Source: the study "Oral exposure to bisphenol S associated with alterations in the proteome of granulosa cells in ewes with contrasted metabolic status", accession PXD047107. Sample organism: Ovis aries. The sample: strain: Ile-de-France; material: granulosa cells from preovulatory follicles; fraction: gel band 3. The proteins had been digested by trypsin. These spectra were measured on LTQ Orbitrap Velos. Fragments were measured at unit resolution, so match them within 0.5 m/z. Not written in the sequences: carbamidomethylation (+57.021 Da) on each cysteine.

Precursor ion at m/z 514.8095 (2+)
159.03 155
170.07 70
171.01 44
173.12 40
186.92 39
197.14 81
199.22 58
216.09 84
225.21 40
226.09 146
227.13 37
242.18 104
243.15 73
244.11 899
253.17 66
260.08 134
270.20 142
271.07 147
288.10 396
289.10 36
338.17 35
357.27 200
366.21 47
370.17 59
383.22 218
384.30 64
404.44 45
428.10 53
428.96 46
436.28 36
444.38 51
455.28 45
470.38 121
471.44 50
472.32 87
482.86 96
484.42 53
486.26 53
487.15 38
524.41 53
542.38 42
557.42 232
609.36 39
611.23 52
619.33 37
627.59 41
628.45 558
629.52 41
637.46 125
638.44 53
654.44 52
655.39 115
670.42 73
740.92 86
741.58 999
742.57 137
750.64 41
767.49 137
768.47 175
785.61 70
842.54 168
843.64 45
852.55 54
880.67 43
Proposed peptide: WTIASLIPK
Estimated confidence: high
Molecular formula: C50H81N11O12; Precursor error: -2.1 ppm; Intensity explained: 62%; Cleavages seen: 7 of 8; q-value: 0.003; Order taken from the database: P8-K9
Annotated peaks: 244.11 (y2), 357.27 (y3), 470.38 (y4), 557.42 (y5), 628.45 (y6), 741.58 (y7), 842.54 (y8), 288.10 (b2), 472.32 (b4), 785.61 (b7), 270.20 (b2-H2O), 383.22 (b3-H2O), 654.44 (b6-H2O), 767.49 (b7-H2O), 260.08 (a2), 384.30 (b3-H2O iso1), 471.44 (y4 iso1), 629.52 (y6 iso1), 742.57 (y7 iso1), 843.64 (y8 iso1)